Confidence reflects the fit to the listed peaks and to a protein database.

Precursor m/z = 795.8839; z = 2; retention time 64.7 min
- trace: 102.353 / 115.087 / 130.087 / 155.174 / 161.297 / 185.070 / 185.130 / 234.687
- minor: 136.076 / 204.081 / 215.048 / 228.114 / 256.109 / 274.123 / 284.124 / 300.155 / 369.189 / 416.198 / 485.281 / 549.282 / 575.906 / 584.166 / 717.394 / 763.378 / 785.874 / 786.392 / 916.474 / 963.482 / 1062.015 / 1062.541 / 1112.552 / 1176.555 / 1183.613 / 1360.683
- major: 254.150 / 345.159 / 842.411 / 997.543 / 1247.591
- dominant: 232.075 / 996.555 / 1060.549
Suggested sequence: AC(+57.02)IADPSIVDNLM(+15.99)R (high)
PTMs: carbamidomethylation on C2 and oxidation on M13 | Chemical formula: C65H111N19O23S2 | Precursor error: -0.6 ppm | Explained intensity: 49% | Backbone bonds with an ion: 7 of 13 | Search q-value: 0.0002 | From protein: Dynein-1, subspecies f (Dhc98D, Q9VAV5) | Protein's organism: Drosophila melanogaster | Residues whose order the peaks leave open: A1-C2, S7-I8, V9-D10, N11-R14
Marked peaks: [(204.081, "a2"), (232.075, "b2"), (284.124, "int ADP"), (300.155, "int IAD"), (345.159, "b3"), (416.198, "b4"), (485.281, "y4-CH4SO"), (549.282, "y4"), (763.378, "y6"), (963.482, "y8"), (996.555, "y9-CH4SO"), (1060.549, "y9")]

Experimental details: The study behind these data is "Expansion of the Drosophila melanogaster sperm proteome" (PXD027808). The sample derives from Drosophila melanogaster. Experimental condition: strain: w1118; material: sperm from seminal vesicles; time: 7 days old; medium: cornmeal medium. Peptides were produced with trypsin as the protease. Instrument used: Q Exactive.